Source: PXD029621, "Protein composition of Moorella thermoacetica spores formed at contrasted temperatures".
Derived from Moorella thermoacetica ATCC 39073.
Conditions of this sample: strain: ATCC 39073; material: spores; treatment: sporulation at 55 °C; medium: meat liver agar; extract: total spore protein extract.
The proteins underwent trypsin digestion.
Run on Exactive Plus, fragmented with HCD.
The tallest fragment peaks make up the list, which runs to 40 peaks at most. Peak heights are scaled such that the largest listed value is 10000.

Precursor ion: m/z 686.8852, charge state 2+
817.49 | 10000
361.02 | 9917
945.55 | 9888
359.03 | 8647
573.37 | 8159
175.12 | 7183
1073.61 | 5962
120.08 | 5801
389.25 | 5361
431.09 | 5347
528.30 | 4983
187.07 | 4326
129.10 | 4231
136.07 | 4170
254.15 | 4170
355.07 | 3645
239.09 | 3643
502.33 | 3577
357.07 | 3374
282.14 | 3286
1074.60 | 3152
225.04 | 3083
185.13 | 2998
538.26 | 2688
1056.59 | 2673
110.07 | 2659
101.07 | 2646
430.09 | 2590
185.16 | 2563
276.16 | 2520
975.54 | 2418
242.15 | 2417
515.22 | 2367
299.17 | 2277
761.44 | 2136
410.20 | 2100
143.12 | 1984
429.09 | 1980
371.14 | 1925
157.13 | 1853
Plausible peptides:
- EGIQQMLAILTR (confidence 99%)
Modified residues: none; Molecular formula: C59H105N17O18S; Calculated monoisotopic mass: 1371.7544 Da; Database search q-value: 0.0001; Measured neutral mass: 1371.756 Da
Identified fragments:
- y7, 817.49
- y8, 945.55
- y5, 573.37
- y1, 175.12
- y9, 1073.61
- y3, 389.25
- y9-H2O²⁺, 528.30
- b2, 187.07
- y4, 502.33
- b3-H2O, 282.14
- LA internal, 185.13
- b5-H2O, 538.26
- y9-NH3, 1056.59
- Q immonium, 101.07
- y2, 276.16
- IQ internal, 242.15
- GIQ internal, 299.17
- b4-H2O, 410.20
- LA-CO internal, 157.13